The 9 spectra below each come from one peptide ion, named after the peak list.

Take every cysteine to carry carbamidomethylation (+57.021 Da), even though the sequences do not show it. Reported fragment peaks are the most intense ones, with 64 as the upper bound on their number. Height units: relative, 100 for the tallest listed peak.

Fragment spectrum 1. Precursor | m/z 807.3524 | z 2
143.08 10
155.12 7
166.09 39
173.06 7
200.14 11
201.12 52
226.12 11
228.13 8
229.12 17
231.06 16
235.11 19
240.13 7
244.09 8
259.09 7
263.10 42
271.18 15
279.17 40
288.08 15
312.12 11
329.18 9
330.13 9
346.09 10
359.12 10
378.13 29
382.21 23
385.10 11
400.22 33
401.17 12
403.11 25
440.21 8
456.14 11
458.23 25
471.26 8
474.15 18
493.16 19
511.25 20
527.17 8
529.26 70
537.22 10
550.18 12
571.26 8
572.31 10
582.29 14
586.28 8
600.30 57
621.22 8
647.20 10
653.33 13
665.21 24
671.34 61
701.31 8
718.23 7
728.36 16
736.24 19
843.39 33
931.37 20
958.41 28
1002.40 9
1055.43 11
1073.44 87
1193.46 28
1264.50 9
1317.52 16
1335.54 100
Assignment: AAKEEAAGDDDFDLF
Chance of being right: 0.99
Runners-up: -
Modifications: none
Calculated mass: 1612.6893 Da
Intensity explained: 80%
Bonds covered: 12 of 14
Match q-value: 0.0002
Source protein: Probable elongation factor 1-beta/1-delta 2 (eef-1B.2, Q9U2H9)
Precursor neutral mass: 1612.690 Da
Ion assignments: 166.09 -> y1 | 279.17 -> y2 | 143.08 -> b2 | 271.18 -> b3 | 400.22 -> b4 | 529.26 -> b5 | 600.30 -> b6 | 671.34 -> b7 | 728.36 -> b8 | 843.39 -> b9 | 958.41 -> b10 | 1073.44 -> b11 | 537.22 -> b11^2 | 1335.54 -> b13 | 382.21 -> b4-H2O | 511.25 -> b5-H2O | 582.29 -> b6-H2O | 653.33 -> b7-H2O | 1055.43 -> b11-H2O | 1317.52 -> b13-H2O | 572.31 -> a6 | 173.06 -> int GD | 200.14 -> int AK | 201.12 -> int DL-CO | 229.12 -> int DL | 231.06 -> int DD | 235.11 -> int DF-CO | 244.09 -> int AGD | 259.09 -> int EE | 263.10 -> int DF | 288.08 -> int GDD | 312.12 -> int EEA-H2O | 329.18 -> int AKE | 330.13 -> int EEA | 346.09 -> int DDD | 359.12 -> int AGDD | 378.13 -> int DDF | 401.17 -> int EEAA | 403.11 -> int GDDD | 458.23 -> int AKEE | 493.16 -> int DDDF

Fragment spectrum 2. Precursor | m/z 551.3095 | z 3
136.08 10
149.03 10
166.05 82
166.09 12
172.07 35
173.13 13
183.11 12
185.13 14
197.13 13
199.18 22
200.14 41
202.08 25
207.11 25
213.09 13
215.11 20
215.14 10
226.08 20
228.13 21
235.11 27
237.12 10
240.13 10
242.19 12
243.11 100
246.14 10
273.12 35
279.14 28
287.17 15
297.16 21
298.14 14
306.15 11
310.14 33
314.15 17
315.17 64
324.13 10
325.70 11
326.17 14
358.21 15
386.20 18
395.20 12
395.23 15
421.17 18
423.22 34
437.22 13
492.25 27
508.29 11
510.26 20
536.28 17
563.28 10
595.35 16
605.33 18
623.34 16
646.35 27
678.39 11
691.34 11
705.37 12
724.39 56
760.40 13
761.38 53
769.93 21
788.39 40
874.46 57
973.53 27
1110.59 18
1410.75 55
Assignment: LKLGEHVLDEQTRL via the M+1 peak
Chance of being right: 0.99
Runners-up: -
Modifications: none
Calculated mass: 1649.9101 Da
Intensity explained: 19%
Bonds covered: 6 of 13
Source protein: Coiled-coil domain-containing protein 96 (CELE_Y57G7A.5, O76621)
Precursor neutral mass: 1650.907 Da (M+1 peak)
Ion assignments: 646.35 -> y5 | 761.38 -> y6 | 874.46 -> y7 | 973.53 -> y8 | 1110.59 -> y9 | 705.37 -> y12^2 | 242.19 -> b2 | 678.39 -> b6 | 315.17 -> y5-NH3^2

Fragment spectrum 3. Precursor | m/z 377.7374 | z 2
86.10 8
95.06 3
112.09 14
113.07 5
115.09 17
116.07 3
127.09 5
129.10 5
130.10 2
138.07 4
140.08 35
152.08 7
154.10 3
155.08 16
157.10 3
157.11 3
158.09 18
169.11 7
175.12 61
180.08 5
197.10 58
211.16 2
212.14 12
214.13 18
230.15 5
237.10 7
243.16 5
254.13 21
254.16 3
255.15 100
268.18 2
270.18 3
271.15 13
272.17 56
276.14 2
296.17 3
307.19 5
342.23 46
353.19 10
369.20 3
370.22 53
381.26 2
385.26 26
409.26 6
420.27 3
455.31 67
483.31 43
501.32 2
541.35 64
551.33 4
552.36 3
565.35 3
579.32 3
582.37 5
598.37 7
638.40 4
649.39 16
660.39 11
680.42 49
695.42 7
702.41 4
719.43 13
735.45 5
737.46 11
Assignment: GRGVIPR
Chance of being right: 0.99
Runners-up: -
Modifications: none
Calculated mass: 753.4610 Da
Intensity explained: 74%
Bonds covered: 5 of 6
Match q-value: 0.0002
Source protein: Probable electron transfer flavoprotein subunit alpha, mitochondrial (F27D4.1, Q93615)
Precursor neutral mass: 753.460 Da
Ion assignments: 175.12 -> y1 | 272.17 -> y2 | 385.26 -> y3 | 541.35 -> y5 | 214.13 -> b2 | 271.15 -> b3 | 370.22 -> b4 | 483.31 -> b5 | 157.11 -> y1-H2O | 158.09 -> y1-NH3 | 254.16 -> y2-H2O | 255.15 -> y2-NH3 | 680.42 -> y6-NH3 | 197.10 -> b2-NH3 | 254.13 -> b3-NH3 | 353.19 -> b4-NH3 | 243.16 -> a3 | 342.23 -> a4 | 455.31 -> a5 | 129.10 -> int GV-CO | 157.10 -> int GV | 270.18 -> int GVI | 86.10 -> L/I immonium | 112.09 -> R-NH3 immonium

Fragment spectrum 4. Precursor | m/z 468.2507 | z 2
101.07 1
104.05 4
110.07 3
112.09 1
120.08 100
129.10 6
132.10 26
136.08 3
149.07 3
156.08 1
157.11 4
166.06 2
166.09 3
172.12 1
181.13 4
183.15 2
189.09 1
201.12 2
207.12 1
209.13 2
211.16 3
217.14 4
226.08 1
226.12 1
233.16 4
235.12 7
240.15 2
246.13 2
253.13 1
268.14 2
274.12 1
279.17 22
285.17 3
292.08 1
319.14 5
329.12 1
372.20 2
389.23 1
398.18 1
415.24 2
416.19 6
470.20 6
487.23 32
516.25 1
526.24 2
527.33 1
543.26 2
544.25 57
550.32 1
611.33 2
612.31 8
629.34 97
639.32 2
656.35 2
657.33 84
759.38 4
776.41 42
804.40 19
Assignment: RQSDGLFL
Chance of being right: 0.99
Runners-up: -
Modifications: none
Calculated mass: 934.4872 Da
Intensity explained: 83%
Bonds covered: 6 of 7
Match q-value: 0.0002
Source protein: Probable isocitrate dehydrogenase [NAD] subunit alpha, mitochondrial (idha-1, Q93714)
Precursor neutral mass: 934.487 Da
Ion assignments: 132.10 -> y1 | 279.17 -> y2 | 285.17 -> b2 | 372.20 -> b3 | 487.23 -> b4 | 544.25 -> b5 | 657.33 -> b6 | 804.40 -> b7 | 268.14 -> b2-NH3 | 470.20 -> b4-NH3 | 526.24 -> b5-H2O | 639.32 -> b6-H2O | 516.25 -> a5 | 629.34 -> a6 | 776.41 -> a7 | 101.07 -> Q immonium | 112.09 -> R-NH3 immonium | 120.08 -> F immonium

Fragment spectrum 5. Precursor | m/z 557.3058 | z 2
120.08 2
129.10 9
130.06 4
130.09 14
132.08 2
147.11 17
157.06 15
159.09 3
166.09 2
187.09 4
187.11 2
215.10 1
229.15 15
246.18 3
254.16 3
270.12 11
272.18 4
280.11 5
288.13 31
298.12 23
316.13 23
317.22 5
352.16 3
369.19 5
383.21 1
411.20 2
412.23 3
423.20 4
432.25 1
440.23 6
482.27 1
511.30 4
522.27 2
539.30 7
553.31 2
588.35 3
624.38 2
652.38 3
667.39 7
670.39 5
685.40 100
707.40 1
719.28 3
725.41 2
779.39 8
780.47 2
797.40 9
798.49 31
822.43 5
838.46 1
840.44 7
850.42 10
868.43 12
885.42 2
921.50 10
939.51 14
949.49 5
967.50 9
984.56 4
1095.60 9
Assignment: EWIPRDAVK
Chance of being right: 0.99
Runners-up: -
Modifications: none
Calculated mass: 1112.5978 Da
Intensity explained: 78%
Bonds covered: 8 of 8
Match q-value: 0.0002
Source protein: Translocon-associated protein subunit alpha (trap-1, Q95XT5)
Precursor neutral mass: 1112.597 Da
Ion assignments: 147.11 -> y1 | 246.18 -> y2 | 317.22 -> y3 | 432.25 -> y4 | 588.35 -> y5 | 685.40 -> y6 | 798.49 -> y7 | 984.56 -> y8 | 316.13 -> b2 | 797.40 -> b6 | 868.43 -> b7 | 967.50 -> b8 | 129.10 -> y1-H2O | 130.09 -> y1-NH3 | 229.15 -> y2-NH3 | 667.39 -> y6-H2O | 780.47 -> y7-H2O | 298.12 -> b2-H2O | 411.20 -> b3-H2O | 779.39 -> b6-H2O | 850.42 -> b7-H2O | 949.49 -> b8-H2O | 288.13 -> a2 | 840.44 -> a7 | 939.51 -> a8 | 254.16 -> int PR | 369.19 -> int PRD | 440.23 -> int PRDA | 482.27 -> int IPRD | 539.30 -> int PRDAV | 159.09 -> W immonium

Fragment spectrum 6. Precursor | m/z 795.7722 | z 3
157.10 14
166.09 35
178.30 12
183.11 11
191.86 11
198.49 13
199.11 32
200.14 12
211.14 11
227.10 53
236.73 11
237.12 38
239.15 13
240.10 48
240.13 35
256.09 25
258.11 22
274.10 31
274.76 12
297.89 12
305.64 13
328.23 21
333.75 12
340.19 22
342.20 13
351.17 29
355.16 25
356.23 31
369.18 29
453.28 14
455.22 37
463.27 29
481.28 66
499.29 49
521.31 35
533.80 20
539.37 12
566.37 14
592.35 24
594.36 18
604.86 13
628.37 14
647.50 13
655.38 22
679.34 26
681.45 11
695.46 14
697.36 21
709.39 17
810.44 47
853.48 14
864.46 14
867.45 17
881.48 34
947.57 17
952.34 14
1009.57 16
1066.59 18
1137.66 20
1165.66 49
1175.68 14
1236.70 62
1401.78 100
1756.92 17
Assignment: EQKLIDASVPELN[+0.9840]KNIAKGVAF
Chance of being right: 0.85
Runners-up: -
Modifications: deamidation on N13
Calculated mass: 2384.2951 Da
Intensity explained: 46%
Bonds covered: 9 of 21
Source protein: Malate dehydrogenase, mitochondrial (mdh-2, O02640)
Precursor neutral mass: 2384.295 Da
Ion assignments: 166.09 -> y1 | 237.12 -> y2 | 521.31 -> y5 | 592.35 -> y6 | 947.57 -> y9 | 1175.68 -> y11 | 1401.78 -> y13 | 258.11 -> b2 | 499.29 -> b4 | 1756.92 -> y17-NH3 | 240.10 -> b2-H2O | 369.18 -> b3-NH3 | 481.28 -> b4-H2O | 594.36 -> b5-H2O | 709.39 -> b6-H2O | 867.45 -> b8-H2O | 1066.59 -> b20-NH3^2 | 256.09 -> int DAS-H2O | 274.10 -> int DAS | 340.19 -> int PEL | 342.20 -> int LID | 356.23 -> int KNI | 455.22 -> int PELN[+0.9840]

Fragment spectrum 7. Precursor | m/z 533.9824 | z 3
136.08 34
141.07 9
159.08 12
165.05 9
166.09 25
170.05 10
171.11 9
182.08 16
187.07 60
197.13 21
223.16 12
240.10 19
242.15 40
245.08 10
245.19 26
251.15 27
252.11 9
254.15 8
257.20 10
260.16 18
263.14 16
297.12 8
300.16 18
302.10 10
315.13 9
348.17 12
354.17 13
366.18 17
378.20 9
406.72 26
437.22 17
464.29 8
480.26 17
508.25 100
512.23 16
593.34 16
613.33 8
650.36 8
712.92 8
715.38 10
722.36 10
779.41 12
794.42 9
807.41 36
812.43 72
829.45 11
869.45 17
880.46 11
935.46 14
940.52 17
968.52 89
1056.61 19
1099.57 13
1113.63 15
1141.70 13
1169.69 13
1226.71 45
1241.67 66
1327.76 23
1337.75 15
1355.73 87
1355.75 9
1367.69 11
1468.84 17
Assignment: KKKKIADDELGELL
Chance of being right: 0.90
Runners-up: -
Modifications: none
Calculated mass: 1598.9243 Da
Intensity explained: 14%
Bonds covered: 7 of 13
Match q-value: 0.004
Source protein: SPARC (ost-1, P34714)
Precursor neutral mass: 1598.925 Da
Ion assignments: 245.19 -> y2 | 257.20 -> b2 | 464.29 -> b8^2 | 1056.61 -> b9 | 1169.69 -> b10 | 1226.71 -> b11 | 1355.75 -> b12 | 1468.84 -> b13 | 1337.75 -> b12-H2O | 1141.70 -> a10 | 1327.76 -> a12

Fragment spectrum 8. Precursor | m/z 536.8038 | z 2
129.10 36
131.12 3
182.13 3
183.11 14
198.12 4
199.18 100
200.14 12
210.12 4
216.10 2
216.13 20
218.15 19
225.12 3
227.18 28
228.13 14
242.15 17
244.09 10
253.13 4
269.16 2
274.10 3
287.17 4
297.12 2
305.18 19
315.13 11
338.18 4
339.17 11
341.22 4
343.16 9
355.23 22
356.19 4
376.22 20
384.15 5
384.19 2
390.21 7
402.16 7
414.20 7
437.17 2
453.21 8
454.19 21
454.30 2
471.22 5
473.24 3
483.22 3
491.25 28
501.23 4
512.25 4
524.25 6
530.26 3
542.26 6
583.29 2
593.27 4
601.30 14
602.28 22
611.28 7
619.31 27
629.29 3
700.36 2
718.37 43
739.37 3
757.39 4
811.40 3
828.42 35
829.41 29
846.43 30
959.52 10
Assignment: LLQVQDASKA
Chance of being right: 0.99
Runners-up: -
Modifications: none
Calculated mass: 1071.5924 Da
Intensity explained: 76%
Bonds covered: 8 of 9
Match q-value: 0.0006
Precursor neutral mass: 1071.593 Da
Ion assignments: 218.15 -> y2 | 305.18 -> y3 | 376.22 -> y4 | 491.25 -> y5 | 619.31 -> y6 | 718.37 -> y7 | 846.43 -> y8 | 959.52 -> y9 | 227.18 -> b2 | 355.23 -> b3 | 454.30 -> b4 | 200.14 -> y2-H2O | 287.17 -> y3-H2O | 473.24 -> y5-H2O | 601.30 -> y6-H2O | 602.28 -> y6-NH3 | 700.36 -> y7-H2O | 828.42 -> y8-H2O | 829.41 -> y8-NH3 | 199.18 -> a2 | 198.12 -> int SK-H2O | 216.10 -> int QD-CO | 216.13 -> int SK | 228.13 -> int QV | 242.15 -> int LQ | 244.09 -> int QD | 274.10 -> int DAS | 315.13 -> int QDA | 341.22 -> int LQV | 343.16 -> int VQD | 356.19 -> int QVQ | 402.16 -> int QDAS | 414.20 -> int VQDA | 471.22 -> int QVQD

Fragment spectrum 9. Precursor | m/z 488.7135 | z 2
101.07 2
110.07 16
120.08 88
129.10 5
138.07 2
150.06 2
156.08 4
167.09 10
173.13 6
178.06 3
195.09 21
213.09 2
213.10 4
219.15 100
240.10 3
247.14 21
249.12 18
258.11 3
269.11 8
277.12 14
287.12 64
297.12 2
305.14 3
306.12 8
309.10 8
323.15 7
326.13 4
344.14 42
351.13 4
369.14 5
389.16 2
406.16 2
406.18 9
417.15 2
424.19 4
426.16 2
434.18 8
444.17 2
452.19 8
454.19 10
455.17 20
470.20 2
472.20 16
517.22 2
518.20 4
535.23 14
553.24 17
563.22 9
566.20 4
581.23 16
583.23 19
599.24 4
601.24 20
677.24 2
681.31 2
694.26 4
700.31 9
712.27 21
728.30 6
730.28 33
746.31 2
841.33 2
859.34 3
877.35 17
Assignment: VFEEQGHM
Chance of being right: 0.99
Runners-up: -
Modifications: none
Calculated mass: 975.4120 Da
Intensity explained: 76%
Bonds covered: 7 of 7
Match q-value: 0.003
Precursor neutral mass: 975.412 Da
Ion assignments: 150.06 -> y1 | 287.12 -> y2 | 344.14 -> y3 | 472.20 -> y4 | 601.24 -> y5 | 730.28 -> y6 | 877.35 -> y7 | 247.14 -> b2 | 269.11 -> y2-H2O | 326.13 -> y3-H2O | 454.19 -> y4-H2O | 455.17 -> y4-NH3 | 583.23 -> y5-H2O | 712.27 -> y6-H2O | 859.34 -> y7-H2O | 219.15 -> a2 | 167.09 -> int GH-CO | 195.09 -> int GH | 240.10 -> int EQ-H2O | 249.12 -> int FE-CO | 258.11 -> int EQ | 277.12 -> int FE | 323.15 -> int QGH | 406.16 -> int FEE | 444.17 -> int EEQG | 452.19 -> int EQGH | 101.07 -> Q immonium | 110.07 -> H immonium | 120.08 -> F immonium

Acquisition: Organism: Caenorhabditis elegans. The digesting enzyme was chymotrypsin.